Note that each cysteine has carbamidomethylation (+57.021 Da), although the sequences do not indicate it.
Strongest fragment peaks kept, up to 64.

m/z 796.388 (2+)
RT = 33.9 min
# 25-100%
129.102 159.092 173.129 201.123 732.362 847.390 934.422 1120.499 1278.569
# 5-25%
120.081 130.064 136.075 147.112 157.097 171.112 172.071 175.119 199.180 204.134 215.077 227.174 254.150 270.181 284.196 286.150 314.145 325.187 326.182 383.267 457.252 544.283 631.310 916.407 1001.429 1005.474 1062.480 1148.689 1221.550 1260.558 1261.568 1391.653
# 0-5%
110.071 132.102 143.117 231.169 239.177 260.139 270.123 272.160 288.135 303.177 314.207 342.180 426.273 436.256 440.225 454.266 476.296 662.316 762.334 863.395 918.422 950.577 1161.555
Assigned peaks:
175.119	y1
457.252	y5
544.283	y6
631.310	y7
732.362	y8
847.390	y9
934.422	y10
1120.499	y11
1221.550	y12
1278.569	y13
1391.653	y14
201.123	b2
314.207	b3
326.182	y3-NH3
440.225	y5-NH3
916.407	y10-H2O
1260.558	y13-H2O
454.266	b5-H2O
173.129	a2
143.117	int. LG-CO
171.112	int. LG
199.180	int. LL-CO
227.174	int. LL
254.150	int. LGT-H2O
260.139	int. TW-CO
270.123	int. TW-H2O
272.160	int. LGT
284.196	int. LLG
288.135	int. TW
159.092	imm W
1261.568	y13-H2O isotope
Top candidate: SLLGTWSDTSSGGPAR - 99%
Calculated monoisotopic mass: 1590.7638 Da | Intensity explained: 72% | Bonds covered: 11 of 15 | Neutral mass: 1590.761 Da

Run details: The sample originates from Homo sapiens. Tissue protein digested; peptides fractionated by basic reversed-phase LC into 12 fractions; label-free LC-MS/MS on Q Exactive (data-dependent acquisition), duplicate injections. Fragmented using HCD.